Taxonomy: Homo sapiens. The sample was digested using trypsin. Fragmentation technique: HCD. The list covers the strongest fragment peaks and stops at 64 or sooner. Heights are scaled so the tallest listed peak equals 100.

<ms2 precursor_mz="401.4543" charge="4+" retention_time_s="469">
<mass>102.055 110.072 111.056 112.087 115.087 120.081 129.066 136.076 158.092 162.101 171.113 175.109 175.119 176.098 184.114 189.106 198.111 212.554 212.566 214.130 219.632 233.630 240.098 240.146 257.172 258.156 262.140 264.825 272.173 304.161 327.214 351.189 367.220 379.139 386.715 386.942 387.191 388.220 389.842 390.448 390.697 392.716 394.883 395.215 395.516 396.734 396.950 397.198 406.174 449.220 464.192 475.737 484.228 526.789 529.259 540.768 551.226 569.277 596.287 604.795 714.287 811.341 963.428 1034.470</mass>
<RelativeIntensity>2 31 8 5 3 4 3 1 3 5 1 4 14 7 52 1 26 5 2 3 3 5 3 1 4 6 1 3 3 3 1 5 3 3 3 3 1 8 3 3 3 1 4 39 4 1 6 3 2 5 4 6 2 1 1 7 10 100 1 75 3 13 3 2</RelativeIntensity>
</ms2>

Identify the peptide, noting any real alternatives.
* RTHAGLRPYSC(+57.02)ER | 0.99

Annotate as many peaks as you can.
{"175.119": "y1", "304.161": "y2", "464.192": "y3", "551.226": "y4", "714.287": "y5", "811.341": "y6", "406.174": "y6 2+", "484.228": "y7 2+", "540.768": "y8 2+", "569.277": "y9 2+", "604.795": "y10 2+", "449.220": "y11 3+", "258.156": "b2", "395.215": "b3", "198.111": "b3 2+", "233.630": "b4 2+", "262.140": "b5 2+", "396.734": "b7 2+", "264.825": "b7 3+", "526.789": "b9 2+", "158.092": "y1-NH3", "596.287": "y10-NH3 2+", "240.146": "b2-H2O", "189.106": "b3-H2O 2+", "388.220": "b7-NH3 2+", "367.220": "a3", "396.950": "p-H2O 4+", "397.198": "p-NH3 4+", "129.066": "int(AG)", "171.113": "int(GL)", "327.214": "int(GLR)", "102.055": "imm. E", "110.072": "imm. H", "112.087": "imm. R-NH3", "136.076": "imm. Y"}

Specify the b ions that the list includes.
b2, b3, b4, b5, b7 and b9.

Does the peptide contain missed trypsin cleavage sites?
Total missed: 1 (after R1).

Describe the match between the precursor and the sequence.
Calculation gives m/z 401.4534, hence an error of +2.2 ppm.